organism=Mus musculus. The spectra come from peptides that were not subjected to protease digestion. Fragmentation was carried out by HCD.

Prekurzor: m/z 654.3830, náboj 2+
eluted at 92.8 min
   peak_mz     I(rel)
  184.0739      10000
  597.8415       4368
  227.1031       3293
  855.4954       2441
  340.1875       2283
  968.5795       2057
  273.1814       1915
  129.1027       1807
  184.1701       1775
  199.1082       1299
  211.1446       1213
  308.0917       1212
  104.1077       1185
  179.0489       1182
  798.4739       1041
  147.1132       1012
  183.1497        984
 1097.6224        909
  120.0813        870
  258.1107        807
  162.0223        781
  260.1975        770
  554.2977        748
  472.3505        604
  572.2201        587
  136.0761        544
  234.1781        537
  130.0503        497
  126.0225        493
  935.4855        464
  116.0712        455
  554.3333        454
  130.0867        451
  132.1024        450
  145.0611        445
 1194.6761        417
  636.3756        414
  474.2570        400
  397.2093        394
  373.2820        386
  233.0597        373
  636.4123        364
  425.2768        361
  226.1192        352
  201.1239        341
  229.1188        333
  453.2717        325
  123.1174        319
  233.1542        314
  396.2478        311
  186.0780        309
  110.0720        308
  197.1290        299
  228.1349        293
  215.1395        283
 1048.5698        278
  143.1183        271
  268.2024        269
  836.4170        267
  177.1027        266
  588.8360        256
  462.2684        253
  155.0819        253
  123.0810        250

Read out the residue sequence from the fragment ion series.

The neutral mass calculated from the precursor m/z 654.3830 and charge 2+ is 1306.751 Da.

y ions read from the C-terminal end; the starting point is water plus a proton (19.018):
y1 147.1132: +128.0954 = K
y2 260.1975: +113.0843 = L/I
y3 373.2820: +113.0845 = L/I
y4 472.3505: +99.0685 = V
y(n) 798.4739: +326.1234 = perhaps Y + Y
y(n) 855.4954: +57.0215 = G
y(n) 968.5795: +113.0841 = L/I
y(n) 1097.6224: +129.0429 = E
y(n) 1194.6761: +97.0537 = P
Delta mass, final y ion to intact peptide (MH+): 113.08 = L/I

The b-ion series, read from the N-terminus, with a start of 1.007 (one proton):
b2 211.1446: +210.1373 = a gap that may be L/I + P (this step gives no order)
b3 340.1875: +129.0429 = E
b4 453.2717: +113.0842 = L/I
b(n) 836.4170: +383.1453 = an unassigned stretch
b(n) 935.4855: +99.0685 = V
b(n) 1048.5698: +113.0843 = L/I
MH+ less water exceeds the last b ion by 241.18, corresponding to a gap that may be K + L/I (this step gives no order)

Putting the steps together: LPELG[326.1234]VLLK. This is not a full sequence. Any L could be I.

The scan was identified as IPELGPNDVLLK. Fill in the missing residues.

- PND: calculated 326.123, observed 326.1234
Whole peptide: calculated 1306.750 Da, measured 1306.751.

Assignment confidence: very high
Fragment annotation:
597.8415 → y11^2
855.4954 → y8
340.1875 → b3
968.5795 → y9
129.1027 → y1-H2O
211.1446 → b2
798.4739 → y7
147.1132 → y1
183.1497 → a2
1097.6224 → y10
260.1975 → y2
472.3505 → y4
935.4855 → b9
130.0867 → y1-NH3
1194.6761 → y11
397.2093 → int. PELG
373.2820 → y3
425.2768 → a4
453.2717 → b4
1048.5698 → b10
836.4170 → b8
588.8360 → y11-H2O^2